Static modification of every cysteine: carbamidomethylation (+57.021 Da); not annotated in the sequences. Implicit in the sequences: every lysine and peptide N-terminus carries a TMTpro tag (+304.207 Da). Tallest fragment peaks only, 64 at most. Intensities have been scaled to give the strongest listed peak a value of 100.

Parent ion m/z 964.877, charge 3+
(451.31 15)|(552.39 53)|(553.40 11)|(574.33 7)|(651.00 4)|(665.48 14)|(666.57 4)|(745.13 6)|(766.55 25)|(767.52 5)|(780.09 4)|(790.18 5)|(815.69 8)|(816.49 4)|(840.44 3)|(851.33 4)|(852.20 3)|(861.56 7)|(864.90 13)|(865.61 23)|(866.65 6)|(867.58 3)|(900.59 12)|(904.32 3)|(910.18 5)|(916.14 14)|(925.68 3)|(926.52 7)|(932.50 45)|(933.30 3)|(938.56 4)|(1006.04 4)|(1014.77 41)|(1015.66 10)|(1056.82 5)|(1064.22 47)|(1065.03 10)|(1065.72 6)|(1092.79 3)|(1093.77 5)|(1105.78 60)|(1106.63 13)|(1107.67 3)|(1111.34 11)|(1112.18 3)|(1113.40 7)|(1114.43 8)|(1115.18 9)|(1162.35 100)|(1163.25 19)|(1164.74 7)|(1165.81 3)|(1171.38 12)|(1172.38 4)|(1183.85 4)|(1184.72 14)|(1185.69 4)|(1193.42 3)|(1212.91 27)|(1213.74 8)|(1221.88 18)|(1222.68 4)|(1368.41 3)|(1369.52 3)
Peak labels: 451.31 (y1); 552.39 (y2); 553.40 (y2+i); 574.33 (b3-H3PO4); 651.00 (b6^2); 665.48 (y3); 766.55 (y4); 767.52 (y4+i); 780.09 (b8^2); 864.90 (b10^2); 865.61 (y5); 866.65 (y5+i); 900.59 (b11^2); 916.14 (b12-H3PO4^2); 932.50 (parent-H3PO4^3); 1014.77 (b13^2); 1064.22 (b14^2); 1065.72 (b15-H3PO4^2); 1093.77 (y7); 1105.78 (b15-H2O^2); 1111.34 (y15^2); 1114.43 (b15^2); 1162.35 (b16-H2O^2); 1164.74 (y8); 1165.81 (y8+i); 1171.38 (b16^2); 1212.91 (b17-H2O^2); 1221.88 (b17^2)
Ranked matches:
#1 AES[+79.9663]PVKEEAVAEVVTITK: high
PTMs: phosphorylation on S3 | Molecular formula: C107[13C]21H218N23[15N]6O42P | Theoretical neutral mass: 2891.6078 Da | Intensity explained: 75% | Bonds covered: 10 of 17 | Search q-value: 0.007 | From protein: Neurofilament medium polypeptide (NEFM, P07197) | Taxon: Homo sapiens | Observed mass: 2891.609 Da | Order taken from the database: A1-S3, P4-K6, A9-V10, E12-V13

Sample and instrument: Sample from Homo sapiens. Conditions of this sample: material: retina (macular punch inferior to fovea); mixed in multiplex: post-mortem interval 12 h and 18 h, 7 donors; fraction: high pH fraction 22% acetonitrile. Cleaved with trypsin. Fragmentation: CID; instrument: Orbitrap Eclipse. Fragments were measured at unit resolution, so match them within 0.5 m/z.